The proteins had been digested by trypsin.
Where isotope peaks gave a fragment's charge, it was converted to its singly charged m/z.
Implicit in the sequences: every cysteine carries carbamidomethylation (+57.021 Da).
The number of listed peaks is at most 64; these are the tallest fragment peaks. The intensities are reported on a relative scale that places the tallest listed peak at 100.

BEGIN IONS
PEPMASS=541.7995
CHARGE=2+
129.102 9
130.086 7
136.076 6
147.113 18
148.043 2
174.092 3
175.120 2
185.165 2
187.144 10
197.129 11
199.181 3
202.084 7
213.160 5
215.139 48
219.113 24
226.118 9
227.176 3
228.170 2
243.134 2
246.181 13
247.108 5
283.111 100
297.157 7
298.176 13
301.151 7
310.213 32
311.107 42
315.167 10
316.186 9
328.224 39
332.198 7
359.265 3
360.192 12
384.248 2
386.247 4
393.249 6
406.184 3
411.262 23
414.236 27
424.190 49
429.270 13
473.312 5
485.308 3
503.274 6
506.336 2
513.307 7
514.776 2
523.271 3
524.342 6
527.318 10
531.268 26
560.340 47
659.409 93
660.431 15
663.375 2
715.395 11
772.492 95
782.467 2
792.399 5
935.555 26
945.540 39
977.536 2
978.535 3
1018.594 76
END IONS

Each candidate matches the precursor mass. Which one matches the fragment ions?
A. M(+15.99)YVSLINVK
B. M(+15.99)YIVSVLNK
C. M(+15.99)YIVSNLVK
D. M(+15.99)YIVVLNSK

The peptide is M(+15.99)YIVSNLVK (C). Matched b and y ions by option: 6 for A, 8 for B, 10 for C and 7 for D.

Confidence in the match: high
Fragment assignments: 129.102 [y1-H2O], 130.086 [y1-NH3], 136.076 [immonium Y], 147.113 [y1], 185.165 [internal-IV-CO], 202.084 [internal-SN], 213.160 [internal-IV], 228.170 [y2-H2O], 246.181 [y2], 247.108 [b2-CH4SO], 283.111 [a2], 297.157 [internal-SNL-H2O], 301.151 [internal-VSN], 311.107 [b2], 315.167 [internal-SNL], 359.265 [y3], 360.192 [b3-CH4SO], 406.184 [b3-H2O], 414.236 [internal-IVSN], 424.190 [b3], 473.312 [y4], 560.340 [y5], 659.409 [y6], 772.492 [y7], 935.555 [y8]